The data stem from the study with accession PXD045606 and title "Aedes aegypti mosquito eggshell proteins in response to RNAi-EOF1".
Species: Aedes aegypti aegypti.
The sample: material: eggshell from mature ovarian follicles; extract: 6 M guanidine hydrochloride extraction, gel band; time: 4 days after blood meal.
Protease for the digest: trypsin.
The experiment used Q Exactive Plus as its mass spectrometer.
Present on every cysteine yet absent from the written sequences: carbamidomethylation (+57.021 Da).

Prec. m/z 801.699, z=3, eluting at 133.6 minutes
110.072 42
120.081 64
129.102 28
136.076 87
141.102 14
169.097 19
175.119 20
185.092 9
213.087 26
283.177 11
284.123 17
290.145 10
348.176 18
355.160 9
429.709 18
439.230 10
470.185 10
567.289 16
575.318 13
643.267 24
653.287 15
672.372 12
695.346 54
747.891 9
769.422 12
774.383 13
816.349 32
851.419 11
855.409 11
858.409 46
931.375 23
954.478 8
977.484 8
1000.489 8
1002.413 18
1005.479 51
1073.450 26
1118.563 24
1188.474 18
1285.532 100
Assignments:
Imm-H 110.072
Imm-F 120.081
Imm-Y 136.076
y(1) 175.119
int(PD-28) 185.092
int(PD) 213.087
int(PDA) 284.123
y(2) 290.145
b(6)^2 348.176
int(PDAA) 355.160
b(7)^2 429.709
b(4) 439.230
int(PDAAD) 470.185
b(5) 567.289
y(11)^2 643.267
y(5) 653.287
b(6) 695.346
y(6) 816.349
b(7) 858.409
y(7) 931.375
a(8) 977.484
y(8) 1002.413
b(8) 1005.479
y(9) 1073.450
b(9) 1118.563
y(10) 1188.474
y(11) 1285.532
Leading candidate: HSTIQQYFIPDAADYSFEDR - 99%
Modifications: none | Elemental formula: C108H151N27O36 | Monoisotopic mass: 2402.0815 Da | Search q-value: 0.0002 | Protein match: AAEL014431-PA (AaeL_AAEL014431, Q16GC1) | Location: 78-97 | Measured neutral mass: 2402.075 Da | Order not shown by the fragments: H1-I4, S16-E18